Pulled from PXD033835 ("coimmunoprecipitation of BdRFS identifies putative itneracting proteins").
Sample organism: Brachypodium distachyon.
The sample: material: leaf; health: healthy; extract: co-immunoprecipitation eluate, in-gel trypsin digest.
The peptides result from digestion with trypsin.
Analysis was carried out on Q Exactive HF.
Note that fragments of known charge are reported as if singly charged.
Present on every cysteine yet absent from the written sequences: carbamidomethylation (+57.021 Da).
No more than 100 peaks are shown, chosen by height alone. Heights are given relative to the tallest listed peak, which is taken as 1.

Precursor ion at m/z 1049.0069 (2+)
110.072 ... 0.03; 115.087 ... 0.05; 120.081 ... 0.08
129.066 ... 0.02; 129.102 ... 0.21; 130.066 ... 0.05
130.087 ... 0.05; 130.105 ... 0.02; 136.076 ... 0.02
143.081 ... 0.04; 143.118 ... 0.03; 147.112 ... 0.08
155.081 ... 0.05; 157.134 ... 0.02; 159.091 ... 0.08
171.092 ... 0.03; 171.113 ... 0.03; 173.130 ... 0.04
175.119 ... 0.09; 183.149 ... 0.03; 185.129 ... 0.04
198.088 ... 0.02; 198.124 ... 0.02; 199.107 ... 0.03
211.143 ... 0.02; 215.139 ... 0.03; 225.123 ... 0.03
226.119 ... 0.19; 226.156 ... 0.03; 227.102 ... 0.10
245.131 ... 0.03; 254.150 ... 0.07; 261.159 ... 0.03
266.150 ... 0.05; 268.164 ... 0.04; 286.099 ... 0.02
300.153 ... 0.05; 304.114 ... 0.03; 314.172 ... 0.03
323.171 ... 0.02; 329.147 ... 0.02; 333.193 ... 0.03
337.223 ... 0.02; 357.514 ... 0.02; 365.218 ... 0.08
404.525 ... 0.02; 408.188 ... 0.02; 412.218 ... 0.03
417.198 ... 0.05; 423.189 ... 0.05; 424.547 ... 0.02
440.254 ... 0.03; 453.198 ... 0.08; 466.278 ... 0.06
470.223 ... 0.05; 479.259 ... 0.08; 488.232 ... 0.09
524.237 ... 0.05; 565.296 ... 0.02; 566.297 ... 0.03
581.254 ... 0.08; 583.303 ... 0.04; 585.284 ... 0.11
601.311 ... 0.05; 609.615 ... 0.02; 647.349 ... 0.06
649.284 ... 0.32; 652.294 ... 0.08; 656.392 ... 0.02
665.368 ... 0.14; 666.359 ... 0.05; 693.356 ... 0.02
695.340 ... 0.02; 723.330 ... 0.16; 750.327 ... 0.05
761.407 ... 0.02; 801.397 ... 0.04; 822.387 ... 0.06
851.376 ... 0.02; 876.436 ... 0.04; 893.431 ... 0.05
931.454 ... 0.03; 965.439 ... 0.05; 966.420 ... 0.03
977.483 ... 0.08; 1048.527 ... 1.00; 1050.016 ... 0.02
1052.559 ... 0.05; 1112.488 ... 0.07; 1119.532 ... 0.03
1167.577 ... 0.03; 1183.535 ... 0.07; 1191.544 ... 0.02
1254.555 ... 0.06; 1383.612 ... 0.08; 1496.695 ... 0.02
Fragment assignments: y1 +K 147.112; y3 +M[Oxidation]E 423.189; y5 +PE 649.284; y6 +T 750.327; y7 +T 851.376; y8 +N 965.439; y9 +F 1112.488; y10 +A 1183.535; y11 +A 1254.555; y12 +E 1383.612; y13 +L 1496.695; b2 +AI 185.129; b5 +SSE 488.232; b6 +L 601.311; y1-H2O 129.102; y1-NH3 130.087; y5-CH4SO 585.284; y10-CH4SO 1119.532; b3-H2O 254.150; b5-H2O 470.223; b6-H2O 583.303; a2 157.134; internal-TTP 300.153; internal-SSE 304.114; internal-LEA 314.172; internal-ISSE 417.198; immonium F 120.081; y1-H2O M+1 130.105
Candidate peptides:
#1 AISSELLEAAFNTTPEM[Oxidation]EK, almost certain
Mods: oxidation on M17 | Formula: C90H145N21O34S | Precursor mass error: +0.4 ppm | Intensity explained: 33% | Bonds covered: 13 of 18 | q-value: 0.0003 | Source protein: Cupin type-1 domain-containing protein (LOC100823576, I1HMD5) | Position in protein: 324-342 | Measured neutral mass: 2095.999 Da